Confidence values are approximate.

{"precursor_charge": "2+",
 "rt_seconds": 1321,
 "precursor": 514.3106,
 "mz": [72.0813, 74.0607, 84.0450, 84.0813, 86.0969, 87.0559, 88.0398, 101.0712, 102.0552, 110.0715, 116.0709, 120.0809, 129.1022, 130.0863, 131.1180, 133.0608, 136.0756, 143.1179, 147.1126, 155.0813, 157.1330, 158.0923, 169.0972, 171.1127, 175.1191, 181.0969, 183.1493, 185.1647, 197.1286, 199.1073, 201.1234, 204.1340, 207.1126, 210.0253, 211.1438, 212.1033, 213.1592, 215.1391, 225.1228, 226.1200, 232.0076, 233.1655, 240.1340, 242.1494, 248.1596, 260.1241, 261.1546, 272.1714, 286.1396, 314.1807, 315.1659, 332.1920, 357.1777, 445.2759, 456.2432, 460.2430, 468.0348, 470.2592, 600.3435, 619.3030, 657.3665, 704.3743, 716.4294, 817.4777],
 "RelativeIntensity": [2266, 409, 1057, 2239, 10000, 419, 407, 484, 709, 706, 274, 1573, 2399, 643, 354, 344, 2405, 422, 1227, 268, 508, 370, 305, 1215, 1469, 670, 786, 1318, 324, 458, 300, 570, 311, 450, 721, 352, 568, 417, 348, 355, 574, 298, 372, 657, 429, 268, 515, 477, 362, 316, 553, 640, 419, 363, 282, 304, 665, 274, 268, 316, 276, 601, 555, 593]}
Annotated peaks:
* 147.11 = y1 +K
* 204.13 = y2 +G
* 332.19 = y3 +Q
* 445.28 = y4 +I
* 716.43 = y7 +GTL
* 817.48 = y8 +T
* 211.14 = b2 +IP
* 470.26 = b5 +TGT
* 129.10 = y1-H2O
* 130.09 = y1-NH3
* 314.18 = y3-H2O
* 315.17 = y3-NH3
* 183.15 = a2
* 260.12 = int TGT
* 357.18 = int PTGT
* 74.06 = Imm-T
* 84.05 = Imm-Q-NH3
* 84.08 = Imm-K-NH3
* 86.10 = Imm-L/I
* 101.07 = Imm-Q
Proposed peptide: IPTGTLIQGK
Confidence: 99%
Molecular formula: C46H82N12O14; Precursor mass error: -0.7 ppm; Cleavages seen: 7 of 9; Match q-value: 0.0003; Protein: methionine--tRNA ligase (PF3D7_1034900, Q8IJ60); Species: Plasmodium falciparum; Precursor neutral mass: 1026.607 Da

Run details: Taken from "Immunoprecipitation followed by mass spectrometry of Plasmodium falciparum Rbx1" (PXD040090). Sample: Plasmodium falciparum 3D7. Interaction partners of the Plasmodium falciparum RING-box protein Rbx1 were identified by Myc-Trap immunoprecipitation from parasites episomally expressing myc-tagged PfRbx1. Wild type D10 parasites processed the same way served as the control, with three experiments each. Conditions of this sample: genotype: episomal PfRbx1-myc expression; treatment: Myc-Trap immunoprecipitation; extract: anti-Myc immunoprecipitate eluate. The protease here was trypsin. The measurements used Q Exactive HF as the mass spectrometer and HCD for fragmentation.